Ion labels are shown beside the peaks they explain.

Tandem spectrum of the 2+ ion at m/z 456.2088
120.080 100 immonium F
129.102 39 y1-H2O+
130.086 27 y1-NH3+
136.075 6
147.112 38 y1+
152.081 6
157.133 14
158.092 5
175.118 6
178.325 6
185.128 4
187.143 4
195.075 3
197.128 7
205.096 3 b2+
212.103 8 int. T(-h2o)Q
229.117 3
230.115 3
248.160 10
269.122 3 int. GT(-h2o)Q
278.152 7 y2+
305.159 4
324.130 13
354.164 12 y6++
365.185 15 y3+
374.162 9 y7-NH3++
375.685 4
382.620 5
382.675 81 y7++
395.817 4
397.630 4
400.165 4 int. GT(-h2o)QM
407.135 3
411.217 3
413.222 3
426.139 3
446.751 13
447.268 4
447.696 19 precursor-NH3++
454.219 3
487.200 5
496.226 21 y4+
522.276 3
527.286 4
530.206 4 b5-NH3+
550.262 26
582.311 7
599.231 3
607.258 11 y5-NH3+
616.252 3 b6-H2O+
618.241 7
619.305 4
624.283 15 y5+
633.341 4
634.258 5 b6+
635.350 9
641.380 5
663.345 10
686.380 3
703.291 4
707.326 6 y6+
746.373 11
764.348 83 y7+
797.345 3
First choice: FGT(-h2o)QMSMK - good, 90%
Modifications: dehydration on T3; Elemental formula: C39H62N10O11S2; Cleavages seen: 7 of 7; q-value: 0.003; Observed mass: 910.403 Da; Stretches of unproven order: none

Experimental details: Species listed for the study: Yarrowia lipolytica and Rhodotorula toruloides. Sample details: strain: IFO0880; material: cells; method: label-free data-dependent acquisition, Orbitrap Fusion Lumos. Cleaved with trypsin. The technique used to fragment the peptides was HCD.